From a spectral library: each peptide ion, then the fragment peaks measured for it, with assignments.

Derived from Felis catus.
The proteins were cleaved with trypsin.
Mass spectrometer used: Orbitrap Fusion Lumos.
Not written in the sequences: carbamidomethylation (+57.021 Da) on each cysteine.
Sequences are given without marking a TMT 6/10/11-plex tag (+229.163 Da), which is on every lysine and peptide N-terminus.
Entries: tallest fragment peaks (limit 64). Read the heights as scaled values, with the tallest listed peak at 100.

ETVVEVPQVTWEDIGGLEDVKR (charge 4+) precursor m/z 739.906
102.055	3	E immonium
115.086	7	?
120.080	3	?
159.091	8	W immonium
175.119	6	y1
198.123	6	internal PQ-28
226.118	36	internal PQ
228.134	2	internal QV
230.170	6	intact tag
260.139	5	internal TW-28
288.134	5	internal TW
316.225	7	y3^2+
325.187	12	internal VPQ
359.212	3	b1
376.275	3	?
408.223	5	?
426.233	3	internal PQVT
431.157	3	internal WED
460.259	8	b2
489.358	3	?
515.302	3	?
523.312	4	y7^2+
531.332	4	a3
532.203	3	internal TWED
551.823	11	y8^2+
559.328	26	b3
559.374	2	?
608.366	31	y9^2+
631.444	8	y3
658.396	29	b4
658.451	2	?
665.879	15	y10^2+
685.364	4	?
691.039	3	y16^3+
721.398	5	y11-18^2+
730.400	24	y11^2+
746.472	3	y4
759.443	8	a5
786.437	2	?
787.438	100	b5
823.439	32	y12^2+
851.949	3	?
856.377	3	?
858.502	6	?
864.954	3	y13-18^2+
873.964	53	y13^2+
886.506	50	b6
895.447	2	?
914.488	3	y14-18^2+
923.497	31	y14^2+
965.485	2	?
966.489	5	?
978.516	2	y15-18^2+
979.013	11	y15-17^2+
987.530	5	y15^2+
1036.052	18	y16^2+
1045.612	3	y7
1085.608	4	?
1102.640	12	y8
1111.609	3	b8
1162.604	3	?
1215.722	6	y9
1330.750	5	y10
1459.775	3	?
Estimated confidence: 99%

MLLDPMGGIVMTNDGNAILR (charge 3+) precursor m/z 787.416
101.070	2	?
104.052	7	M immonium
120.080	3	?
136.075	2	?
140.708	3	?
142.558	2	?
143.117	3	?
144.518	2	?
151.369	2	?
155.117	5	?
160.078	3	?
175.118	12	y1
178.236	21	?
200.139	3	?
201.834	2	?
203.120	4	?
228.134	3	internal GGI
230.169	11	intact tag
268.522	3	?
286.121	7	internal PMG
288.202	6	y2
337.053	3	?
343.141	4	internal PMGG
358.136	4	internal DGNA
361.210	9	b1
376.275	5	?
400.231	13	?
440.603	3	?
456.222	3	internal PMGGI
472.320	3	y4
474.293	14	b2
494.261	6	?
494.764	7	?
522.774	11	?
559.379	3	a3
584.303	4	?
587.377	11	b3
643.386	32	y6
702.403	100	b4
758.411	8	y7
799.456	10	b5
855.434	4	y8-17
872.453	13	y8
873.456	13	y8 M+1
930.494	9	b6
956.484	4	?
973.502	29	y9
987.514	8	b7
1016.543	3	a8
1044.537	54	b8
1086.537	6	y10-18
1087.525	8	y10-17
1104.540	33	y10
1129.614	4	?
1130.638	4	?
1157.618	11	b9
1185.593	3	y11-18
1186.588	4	y11-17
1203.609	18	y11
1204.613	27	y11 M+1
1375.778	3	?
1415.246	3	?
1885.676	3	?
1899.009	4	?
Estimated confidence: 99%